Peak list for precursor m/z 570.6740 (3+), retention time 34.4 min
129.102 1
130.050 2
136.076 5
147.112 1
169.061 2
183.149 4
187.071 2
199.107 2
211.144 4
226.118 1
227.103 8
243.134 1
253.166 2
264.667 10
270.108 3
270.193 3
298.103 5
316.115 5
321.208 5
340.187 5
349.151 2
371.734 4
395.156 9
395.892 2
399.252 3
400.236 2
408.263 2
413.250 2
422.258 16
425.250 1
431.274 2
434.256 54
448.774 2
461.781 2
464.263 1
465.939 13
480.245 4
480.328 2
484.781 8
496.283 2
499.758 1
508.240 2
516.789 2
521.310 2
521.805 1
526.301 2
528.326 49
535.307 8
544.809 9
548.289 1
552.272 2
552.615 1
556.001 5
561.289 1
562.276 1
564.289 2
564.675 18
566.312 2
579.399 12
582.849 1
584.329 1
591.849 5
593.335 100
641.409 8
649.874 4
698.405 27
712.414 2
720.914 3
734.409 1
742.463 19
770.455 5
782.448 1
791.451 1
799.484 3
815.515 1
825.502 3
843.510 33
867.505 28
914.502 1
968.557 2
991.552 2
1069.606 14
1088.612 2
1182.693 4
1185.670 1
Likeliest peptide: LRPLVYTPELPGRAK
Certainty: 0.99
Competing matches: none
Calculated mass: 1708.9988 Da; Explained intensity: 60%; Order not fixed by the main ion series: L1-R2, P3-L4, G12-A14
Peak annotations: 147.112 y(1) +K; 431.274 y(4) +GRA; 528.326 y(5) +P; 264.667 y(5)²⁺; 641.409 y(6) +L; 321.208 y(6)²⁺; 770.455 y(7) +E; 867.505 y(8) +P; 434.256 y(8)²⁺; 968.557 y(9) +T; 484.781 y(9)²⁺; 566.312 y(10)²⁺ +Y; 720.914 y(13)²⁺ +PLV; 270.193 b(2) +LR; 480.328 b(4) +PL; 579.399 b(5) +V; 742.463 b(6) +Y; 371.734 b(6)²⁺; 843.510 b(7) +T; 422.258 b(7)²⁺; 1069.606 b(9) +PE; 535.307 b(9)²⁺; 1182.693 b(10) +L; 591.849 b(10)²⁺; 782.448 b(14)²⁺; 129.102 y(1)-H2O; 425.250 y(8)-H2O²⁺; 253.166 b(2)-NH3; 825.502 b(7)-H2O; 413.250 b(7)-H2O²⁺; 461.781 b(8)-H2O²⁺; 526.301 b(9)-H2O²⁺; 582.849 b(10)-H2O²⁺; 815.515 a(7); 564.675 p-H2O³⁺; 183.149 int. PL-CO; 199.107 int. TP; 211.144 int. PL; 227.103 int. PE; 243.134 int. EL; 340.187 int. PEL; 136.076 Imm-Y
Probable co-eluting peptide: EGEPLPPPYSLREVK/3 at m/z 570.97, with 187.071 b(2); 316.115 b(3); 991.552 y(8); 1088.612 y(9); 1185.670 y(10)

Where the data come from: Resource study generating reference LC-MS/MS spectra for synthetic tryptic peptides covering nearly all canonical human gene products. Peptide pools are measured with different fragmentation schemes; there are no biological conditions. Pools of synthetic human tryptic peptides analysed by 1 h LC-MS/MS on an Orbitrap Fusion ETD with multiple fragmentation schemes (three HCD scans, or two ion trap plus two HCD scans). Peptides were fragmented with HCD. Source: synthetic peptides.